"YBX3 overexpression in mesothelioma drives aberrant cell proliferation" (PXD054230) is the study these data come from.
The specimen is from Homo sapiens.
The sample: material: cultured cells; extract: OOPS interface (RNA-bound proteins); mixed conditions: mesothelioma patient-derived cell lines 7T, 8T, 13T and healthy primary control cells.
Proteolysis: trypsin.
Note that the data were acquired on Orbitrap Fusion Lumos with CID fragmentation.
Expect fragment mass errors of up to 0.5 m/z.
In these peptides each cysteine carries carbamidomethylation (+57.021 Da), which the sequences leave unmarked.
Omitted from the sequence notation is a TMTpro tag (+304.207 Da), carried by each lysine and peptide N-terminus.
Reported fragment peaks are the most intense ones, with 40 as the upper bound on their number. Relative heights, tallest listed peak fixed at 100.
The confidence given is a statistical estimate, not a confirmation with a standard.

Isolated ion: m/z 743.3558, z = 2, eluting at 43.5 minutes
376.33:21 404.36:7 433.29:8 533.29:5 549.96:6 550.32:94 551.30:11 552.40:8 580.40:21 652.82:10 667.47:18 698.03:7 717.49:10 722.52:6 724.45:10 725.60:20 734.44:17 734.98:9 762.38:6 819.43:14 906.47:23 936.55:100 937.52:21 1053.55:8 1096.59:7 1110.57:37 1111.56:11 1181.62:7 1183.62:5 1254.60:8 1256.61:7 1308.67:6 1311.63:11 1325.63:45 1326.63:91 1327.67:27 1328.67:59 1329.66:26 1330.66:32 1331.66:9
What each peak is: 376.33 is b1, 433.29 is b2, 533.29 is y4-NH3, 550.32 is y4, 551.30 is y4+i, 580.40 is b3, 667.47 is b4, 724.45 is b5, 734.44 is prec-H2O(2+), 762.38 is y6, 819.43 is y7, 906.47 is y8, 936.55 is b7, 937.52 is b7+i, 1053.55 is y9, 1096.59 is b8, 1110.57 is y10, 1111.56 is y10+i, 1183.62 is b9, 1311.63 is b10
First choice: AGFSGPDCSQR [very high, 99%]
PTMs: only the fixed ones
Elemental formula: C55[13C]7H97N17[15N]2O21S
Precursor mass error: -2.2 ppm
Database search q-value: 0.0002
Taxon: Homo sapiens